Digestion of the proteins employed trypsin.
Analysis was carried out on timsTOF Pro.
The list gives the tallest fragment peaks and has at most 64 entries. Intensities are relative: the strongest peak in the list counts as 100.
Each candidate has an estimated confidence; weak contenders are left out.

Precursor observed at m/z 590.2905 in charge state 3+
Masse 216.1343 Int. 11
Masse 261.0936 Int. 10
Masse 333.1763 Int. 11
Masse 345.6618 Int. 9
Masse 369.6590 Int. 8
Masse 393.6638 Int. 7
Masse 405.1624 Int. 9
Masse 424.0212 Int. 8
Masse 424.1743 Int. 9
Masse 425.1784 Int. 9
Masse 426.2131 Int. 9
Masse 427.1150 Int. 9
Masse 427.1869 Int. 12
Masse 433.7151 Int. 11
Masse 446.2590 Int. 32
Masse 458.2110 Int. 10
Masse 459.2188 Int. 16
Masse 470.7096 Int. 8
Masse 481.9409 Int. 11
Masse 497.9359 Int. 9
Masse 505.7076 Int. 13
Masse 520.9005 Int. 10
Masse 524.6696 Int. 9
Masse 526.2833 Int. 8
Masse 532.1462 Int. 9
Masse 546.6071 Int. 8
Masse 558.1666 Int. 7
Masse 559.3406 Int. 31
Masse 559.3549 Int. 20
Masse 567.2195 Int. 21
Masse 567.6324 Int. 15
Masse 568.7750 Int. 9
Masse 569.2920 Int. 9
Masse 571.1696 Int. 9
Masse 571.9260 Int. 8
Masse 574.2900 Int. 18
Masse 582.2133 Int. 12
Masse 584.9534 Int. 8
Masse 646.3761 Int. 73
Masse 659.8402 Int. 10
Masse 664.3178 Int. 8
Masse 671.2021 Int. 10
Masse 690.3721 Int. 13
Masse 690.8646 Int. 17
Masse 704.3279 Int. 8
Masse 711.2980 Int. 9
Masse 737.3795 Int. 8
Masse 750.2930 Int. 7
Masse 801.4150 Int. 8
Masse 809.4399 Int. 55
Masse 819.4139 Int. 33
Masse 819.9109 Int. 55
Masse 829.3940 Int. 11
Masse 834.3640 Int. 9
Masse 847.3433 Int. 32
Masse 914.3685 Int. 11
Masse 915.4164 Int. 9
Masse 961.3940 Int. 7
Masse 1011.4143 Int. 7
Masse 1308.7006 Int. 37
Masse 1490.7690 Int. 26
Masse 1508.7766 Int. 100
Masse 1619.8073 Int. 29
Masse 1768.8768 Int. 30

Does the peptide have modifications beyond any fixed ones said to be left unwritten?
None.

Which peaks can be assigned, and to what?
y13: 1508.78
y6: 646.38
y7: 809.44
y14(2+)+i: 819.91
y11: 1308.70
y14(2+): 819.41
b7: 847.34
y4: 446.26
y5: 559.34
y14-H2O: 1619.81
y13-H2O: 1490.77
y12(2+): 690.37
y3: 333.18
b2: 261.09
b7(2+): 424.17
y9(2+): 526.28

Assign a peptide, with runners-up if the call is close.
- MEEAKEELYSIIGEK [99%]

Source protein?
ADP-ribosylation factor 3 (ARF3, P40994), residues 100 to 114.